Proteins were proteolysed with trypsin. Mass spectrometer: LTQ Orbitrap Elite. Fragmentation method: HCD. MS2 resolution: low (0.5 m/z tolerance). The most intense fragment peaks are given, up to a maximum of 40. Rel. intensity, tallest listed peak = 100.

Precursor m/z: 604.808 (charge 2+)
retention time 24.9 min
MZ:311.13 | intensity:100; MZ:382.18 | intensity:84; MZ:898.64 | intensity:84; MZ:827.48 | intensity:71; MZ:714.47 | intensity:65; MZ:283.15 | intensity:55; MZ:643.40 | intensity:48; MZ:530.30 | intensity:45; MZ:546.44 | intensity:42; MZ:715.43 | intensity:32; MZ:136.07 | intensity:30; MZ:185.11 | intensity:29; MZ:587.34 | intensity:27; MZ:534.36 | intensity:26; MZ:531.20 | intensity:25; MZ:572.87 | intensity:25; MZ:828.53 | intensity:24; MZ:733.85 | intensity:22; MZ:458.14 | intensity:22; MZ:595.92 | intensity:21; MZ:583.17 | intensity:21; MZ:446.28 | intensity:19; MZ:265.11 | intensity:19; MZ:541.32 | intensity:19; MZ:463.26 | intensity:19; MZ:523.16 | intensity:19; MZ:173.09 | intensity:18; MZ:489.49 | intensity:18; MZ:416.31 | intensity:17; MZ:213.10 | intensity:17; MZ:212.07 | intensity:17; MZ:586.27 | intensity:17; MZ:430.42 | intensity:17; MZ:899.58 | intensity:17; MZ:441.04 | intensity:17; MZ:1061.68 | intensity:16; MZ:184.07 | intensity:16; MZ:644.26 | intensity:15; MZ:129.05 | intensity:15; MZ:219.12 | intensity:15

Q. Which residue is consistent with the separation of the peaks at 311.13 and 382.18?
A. The step is 71.05; alanine (A) has residue mass 71.04 and matches it.

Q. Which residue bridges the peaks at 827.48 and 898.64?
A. Gap 71.16: alanine (A), residue mass 71.04.

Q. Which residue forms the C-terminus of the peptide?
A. Arginine, written R.

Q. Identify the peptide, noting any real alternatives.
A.
1. M(+15.99)YALAINGSPR 99%

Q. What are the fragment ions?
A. 416.31 = y4 | 530.30 = y5 | 643.40 = y6 | 714.47 = y7 | 827.48 = y8 | 898.64 = y9 | 1061.68 = y10 | 311.13 = b2 | 382.18 = b3 | 283.15 = a2 | 595.92 = prec-H2O²⁺ | 136.07 = Imm-Y | 644.26 = y6 M+1 | 715.43 = y7 M+1 | 828.53 = y8 M+1 | 899.58 = y9 M+1

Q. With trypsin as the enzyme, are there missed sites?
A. None present.

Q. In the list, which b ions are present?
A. b2 and b3.

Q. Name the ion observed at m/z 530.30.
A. The ion y5 gives the peak at m/z 530.30; it corresponds to the last 5 residues (NGSPR), charge 1+.